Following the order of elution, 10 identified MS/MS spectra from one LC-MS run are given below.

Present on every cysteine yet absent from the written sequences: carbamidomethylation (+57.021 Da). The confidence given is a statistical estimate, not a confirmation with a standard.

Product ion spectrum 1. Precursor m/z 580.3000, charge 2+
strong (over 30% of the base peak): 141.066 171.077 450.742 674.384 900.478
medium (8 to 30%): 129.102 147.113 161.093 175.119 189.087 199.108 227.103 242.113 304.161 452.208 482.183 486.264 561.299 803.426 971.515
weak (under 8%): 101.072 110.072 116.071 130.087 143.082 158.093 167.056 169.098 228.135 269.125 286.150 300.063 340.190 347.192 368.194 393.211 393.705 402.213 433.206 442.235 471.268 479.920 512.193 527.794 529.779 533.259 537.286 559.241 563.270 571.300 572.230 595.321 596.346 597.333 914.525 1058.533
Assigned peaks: 175.119 y1, 304.161 y2, 433.206 y3, 561.299 y4, 674.384 y5, 803.426 y6, 402.213 y6^2, 900.478 y7, 450.742 y7^2, 971.515 y8, 486.264 y8^2, 529.779 y9^2, 189.087 b2, 158.093 y1-NH3, 286.150 y2-H2O, 393.211 y6-H2O^2, 393.705 y6-NH3^2, 442.235 y7-NH3^2, 171.077 b2-H2O, 242.113 b3-H2O, 161.093 a2, 571.300 parent-H2O^2, 169.098 internal AP, 199.108 internal PE-CO, 227.103 internal PE
Call: TSAPELKEER (near certain)
Mass error: -2.3 ppm
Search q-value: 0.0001

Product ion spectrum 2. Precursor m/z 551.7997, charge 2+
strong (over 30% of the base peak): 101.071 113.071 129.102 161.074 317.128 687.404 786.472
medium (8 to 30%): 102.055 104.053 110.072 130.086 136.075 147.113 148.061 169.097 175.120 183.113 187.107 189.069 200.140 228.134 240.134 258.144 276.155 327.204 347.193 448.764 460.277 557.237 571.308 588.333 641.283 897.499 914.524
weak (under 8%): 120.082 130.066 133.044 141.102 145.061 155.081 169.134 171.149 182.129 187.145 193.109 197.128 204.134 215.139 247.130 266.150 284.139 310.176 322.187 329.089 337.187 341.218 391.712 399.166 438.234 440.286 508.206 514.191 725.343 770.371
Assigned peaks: 147.113 y1, 276.155 y2, 347.193 y3, 460.277 y4, 588.333 y5, 687.404 y6, 786.472 y7, 914.524 y8, 189.069 b2, 317.128 b3, 129.102 y1-H2O, 130.086 y1-NH3, 258.144 y2-H2O, 571.308 y5-NH3, 897.499 y8-NH3, 448.764 y8-H2O^2, 399.166 b4-NH3, 161.074 a2, 200.140 internal QV-CO, 228.134 internal QV, 327.204 internal QVV, 341.218 internal VQI, 440.286 internal VVQI, 101.071 immonium Q, 102.055 immonium E, 104.053 immonium M
Call: GMQVVQIAEK (near certain)
Mass error: -0.3 ppm
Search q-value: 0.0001

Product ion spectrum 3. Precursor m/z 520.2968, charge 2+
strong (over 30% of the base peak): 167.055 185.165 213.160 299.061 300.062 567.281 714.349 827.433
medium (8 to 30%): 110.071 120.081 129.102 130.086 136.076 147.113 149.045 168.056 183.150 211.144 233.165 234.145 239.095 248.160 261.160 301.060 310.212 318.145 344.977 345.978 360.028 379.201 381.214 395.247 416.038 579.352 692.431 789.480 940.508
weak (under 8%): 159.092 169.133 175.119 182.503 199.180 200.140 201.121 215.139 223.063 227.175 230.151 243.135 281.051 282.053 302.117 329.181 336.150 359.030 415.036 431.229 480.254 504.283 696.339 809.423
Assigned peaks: 147.113 y1, 248.160 y2, 379.201 y3, 480.254 y4, 567.281 y5, 714.349 y6, 827.433 y7, 213.160 b2, 129.102 y1-H2O, 130.086 y1-NH3, 230.151 y2-H2O, 696.339 y6-H2O, 809.423 y7-H2O, 185.165 a2, 199.180 internal LL-CO, 227.175 internal LL, 233.165 internal LF-CO, 261.160 internal LF, 120.081 immonium F
Call: VLLFSTMTK (near certain)
Mass error: +0.7 ppm
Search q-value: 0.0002

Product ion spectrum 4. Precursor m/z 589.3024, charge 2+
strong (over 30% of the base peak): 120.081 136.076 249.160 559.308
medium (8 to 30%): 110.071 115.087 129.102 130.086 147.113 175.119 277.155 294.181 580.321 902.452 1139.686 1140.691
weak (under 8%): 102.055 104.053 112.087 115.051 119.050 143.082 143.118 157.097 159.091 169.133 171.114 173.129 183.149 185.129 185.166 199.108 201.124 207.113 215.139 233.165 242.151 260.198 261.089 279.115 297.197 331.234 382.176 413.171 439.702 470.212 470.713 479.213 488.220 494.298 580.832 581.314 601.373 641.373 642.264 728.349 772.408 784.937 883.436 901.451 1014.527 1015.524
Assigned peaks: 147.113 y1, 260.198 y2, 331.234 y3, 494.298 y4, 641.373 y5, 772.408 y6, 901.451 y7, 1014.527 y8, 277.155 b2, 129.102 y1-H2O, 130.086 y1-NH3, 883.436 y7-H2O, 249.160 a2, 185.129 internal AL, 261.089 internal EM, 279.115 internal MF, 382.176 internal FYA, 102.055 immonium E, 104.053 immonium M, 120.081 immonium F, 136.076 immonium Y, 1015.524 y8 13C
Call: YIEMFYALK (very likely); else YLEMFYALK (long shot)
Mass error: +1.1 ppm
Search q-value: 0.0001

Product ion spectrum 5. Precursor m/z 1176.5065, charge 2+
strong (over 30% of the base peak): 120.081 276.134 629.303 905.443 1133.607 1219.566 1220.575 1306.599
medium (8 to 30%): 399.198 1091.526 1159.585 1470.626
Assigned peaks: 629.303 y4, 905.443 y6, 1091.526 y8, 1219.566 y10, 1306.599 y11, 276.134 b2, 120.081 immonium F, 1220.575 y10 13C
Call: FQFECGNYSGAADYLYQYR (very likely)
Mass error: +1.3 ppm
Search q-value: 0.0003

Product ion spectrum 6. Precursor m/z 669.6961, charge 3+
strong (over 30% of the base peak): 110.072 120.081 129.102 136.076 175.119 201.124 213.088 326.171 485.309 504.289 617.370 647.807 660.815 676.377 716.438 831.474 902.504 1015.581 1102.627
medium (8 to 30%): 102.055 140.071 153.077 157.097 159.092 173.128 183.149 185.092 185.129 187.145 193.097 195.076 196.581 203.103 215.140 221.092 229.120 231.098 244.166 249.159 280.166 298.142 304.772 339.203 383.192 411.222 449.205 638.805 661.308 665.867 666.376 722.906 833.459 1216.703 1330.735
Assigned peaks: 175.119 y1, 504.289 y4, 617.370 y5, 716.438 y6, 831.474 y7, 902.504 y8, 1015.581 y9, 1102.627 y10, 1330.735 y12, 665.867 y12^2, 231.098 b2, 213.088 b2-H2O, 326.171 b3-H2O, 383.192 b4-H2O, 102.055 a1, 203.103 a2, 173.128 internal IS-CO, 185.129 internal LA, 187.145 internal TL-CO, 193.097 internal GY-CO, 201.124 internal IS, 215.140 internal TL, 221.092 internal GY, 229.120 internal ID, 449.205 internal GYID, 136.076 immonium Y
Call: ETLGYIDISLADVISNKR (near certain)
Mass error: -1.0 ppm
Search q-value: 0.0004

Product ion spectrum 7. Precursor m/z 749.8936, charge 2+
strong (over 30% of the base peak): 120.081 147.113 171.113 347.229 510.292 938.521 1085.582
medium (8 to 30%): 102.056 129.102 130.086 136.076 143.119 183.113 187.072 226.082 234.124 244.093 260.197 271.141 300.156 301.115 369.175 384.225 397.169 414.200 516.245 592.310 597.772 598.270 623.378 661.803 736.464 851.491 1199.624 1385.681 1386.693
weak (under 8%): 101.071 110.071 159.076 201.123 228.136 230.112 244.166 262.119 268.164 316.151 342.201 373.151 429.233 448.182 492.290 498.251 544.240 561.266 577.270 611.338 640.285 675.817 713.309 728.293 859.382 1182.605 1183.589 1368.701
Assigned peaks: 147.113 y1, 260.197 y2, 347.229 y3, 510.292 y4, 623.378 y5, 736.464 y6, 851.491 y7, 938.521 y8, 1085.582 y9, 1199.624 y10, 1385.681 y12, 171.113 b2, 300.156 b3, 414.200 b4, 561.266 b5, 129.102 y1-H2O, 130.086 y1-NH3, 492.290 y4-H2O, 1182.605 y10-NH3, 397.169 b4-NH3, 544.240 b5-NH3, 859.382 b8-NH3, 143.119 a2, 159.076 internal GE-CO, 183.113 internal SI-H2O, 187.072 internal GE, 201.123 internal SI, 226.082 internal EN-H2O, 234.124 internal NF-CO, 244.093 internal EN, 262.119 internal NF, 301.115 internal GEN, 316.151 internal SDL, 342.201 internal DLL, 429.233 internal SDLL, 448.182 internal GENF, 102.056 immonium E, 120.081 immonium F, 136.076 immonium Y, 1386.693 y12 13C
Call: LGENFSDLLYSIK (near certain)
Mass error: +0.8 ppm
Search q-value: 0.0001

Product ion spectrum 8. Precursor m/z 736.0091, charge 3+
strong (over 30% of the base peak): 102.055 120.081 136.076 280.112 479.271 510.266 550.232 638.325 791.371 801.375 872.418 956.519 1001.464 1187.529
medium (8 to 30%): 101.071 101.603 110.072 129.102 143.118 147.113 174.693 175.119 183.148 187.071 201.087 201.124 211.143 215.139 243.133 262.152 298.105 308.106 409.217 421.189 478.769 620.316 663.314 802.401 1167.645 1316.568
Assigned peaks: 175.119 y1, 262.152 y2, 409.217 y3, 510.266 y4, 638.325 y5, 801.375 y6, 872.418 y7, 1001.464 y8, 1187.529 y10, 1316.568 y11, 308.106 b2, 421.189 b3, 550.232 b4, 663.314 b5, 791.371 b6, 620.316 y5-H2O, 280.112 a2, 187.071 internal EG, 201.087 internal EA, 215.139 internal LE-CO, 243.133 internal LE, 101.071 immonium Q, 102.055 immonium E, 120.081 immonium F, 136.076 immonium Y
Call: CFLELQVEGEEAYQTFSR (near certain)
Mass error: +0.3 ppm
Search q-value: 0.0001

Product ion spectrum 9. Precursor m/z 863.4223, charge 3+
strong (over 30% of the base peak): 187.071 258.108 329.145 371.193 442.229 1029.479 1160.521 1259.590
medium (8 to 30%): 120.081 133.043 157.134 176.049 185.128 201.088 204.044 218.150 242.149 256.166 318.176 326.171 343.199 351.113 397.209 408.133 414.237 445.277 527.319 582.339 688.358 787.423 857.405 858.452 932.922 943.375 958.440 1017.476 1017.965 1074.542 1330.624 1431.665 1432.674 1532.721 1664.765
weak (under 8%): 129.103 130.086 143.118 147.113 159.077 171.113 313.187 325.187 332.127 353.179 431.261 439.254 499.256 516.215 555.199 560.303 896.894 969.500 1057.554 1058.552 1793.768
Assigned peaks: 147.113 y1, 218.150 y2, 445.277 y5, 582.339 y6, 958.440 y9, 1029.479 y10, 1160.521 y11, 1259.590 y12, 1330.624 y13, 1431.665 y14, 1532.721 y15, 1017.476 y20^2, 187.071 b2, 258.108 b3, 371.193 b4, 442.229 b5, 129.103 y1-H2O, 130.086 y1-NH3, 353.179 b4-H2O, 159.077 a2, 343.199 a4, 414.237 a5, 143.118 internal IG-CO, 157.134 internal AI-CO, 171.113 internal IG, 185.128 internal AI, 201.088 internal EA, 242.149 internal AIG, 256.166 internal AIA, 332.127 internal AEM, 133.043 immonium C(cam), 1432.674 y14 13C
Call: GEAIAIGIAEMTTAVMATCDHGAVAK (near certain)
Mass error: +0.2 ppm
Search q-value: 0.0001

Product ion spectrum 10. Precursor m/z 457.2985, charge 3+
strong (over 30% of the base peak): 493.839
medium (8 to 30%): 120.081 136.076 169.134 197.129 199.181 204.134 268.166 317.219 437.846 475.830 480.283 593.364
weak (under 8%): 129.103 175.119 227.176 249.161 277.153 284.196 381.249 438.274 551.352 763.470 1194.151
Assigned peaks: 204.134 y2, 317.219 y3, 480.283 y4, 593.364 y5, 763.470 y7, 227.176 b2, 129.103 y1-H2O, 199.181 a2, 268.166 internal PVA, 284.196 internal VAL, 381.249 internal LPVA, 438.274 internal PVALG, 551.352 internal PVALGL, 136.076 immonium Y
Call: LLPVALGLLYLGK (near certain)
Mass error: -0.6 ppm
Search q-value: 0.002

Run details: Digestion enzyme: trypsin. The peptides were measured on Q Exactive.